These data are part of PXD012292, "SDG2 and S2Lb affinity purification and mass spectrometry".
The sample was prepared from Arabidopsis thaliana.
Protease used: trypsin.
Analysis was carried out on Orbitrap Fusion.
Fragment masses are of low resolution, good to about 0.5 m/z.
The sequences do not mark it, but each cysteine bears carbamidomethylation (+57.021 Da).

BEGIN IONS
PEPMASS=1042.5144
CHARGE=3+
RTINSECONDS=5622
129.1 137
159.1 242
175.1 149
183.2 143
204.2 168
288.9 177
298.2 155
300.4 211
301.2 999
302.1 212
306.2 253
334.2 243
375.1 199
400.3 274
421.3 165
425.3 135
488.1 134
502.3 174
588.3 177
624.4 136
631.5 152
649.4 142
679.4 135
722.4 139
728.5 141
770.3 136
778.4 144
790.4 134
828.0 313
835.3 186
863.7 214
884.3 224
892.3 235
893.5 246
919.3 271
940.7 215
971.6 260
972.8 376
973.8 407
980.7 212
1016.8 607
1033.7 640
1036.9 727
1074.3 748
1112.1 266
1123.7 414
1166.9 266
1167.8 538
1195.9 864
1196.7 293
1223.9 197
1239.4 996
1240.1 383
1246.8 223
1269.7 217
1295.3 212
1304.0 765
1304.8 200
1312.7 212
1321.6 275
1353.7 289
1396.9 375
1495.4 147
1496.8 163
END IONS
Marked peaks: 175.1 = y1 +R | 425.3 = y3 +SY | 588.3 = y4 +Y | 971.6 = y8 | 1312.7 = y11 +HGF | 972.8 = y17^2 | 1016.8 = y18^2 +S | 1074.3 = y19^2 +D | 1123.7 = y20^2 +V | 1195.9 = y22^2 +GS | 1239.4 = y23^2 +S | 1304.0 = y24^2 +E | 1353.7 = y25^2 +V | 1396.9 = y26^2 +S | 980.7 = y27^3 +F | 334.2 = b2 +WF | 421.3 = b3 +S | 649.4 = b5 +VE | 1269.7 = b24^2 | 502.3 = b4-H2O | 306.2 = a2 | 770.3 = y6-NH3 or y13^2 | 1036.9 = precursor-H2O^3 | 159.1 = immonium W
Peptide call: WFSVESGSVDSPPVILIHGFPSQAYSYR (firm, 99%)
Chemical formula: C146H209N35O42 | Calculated mass: 3124.5294 Da | Mass error: -2.6 ppm | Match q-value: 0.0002 | Order not shown by the fragments: G7-S8, P12-I17, H18-F20, P21-A24, S26-Y27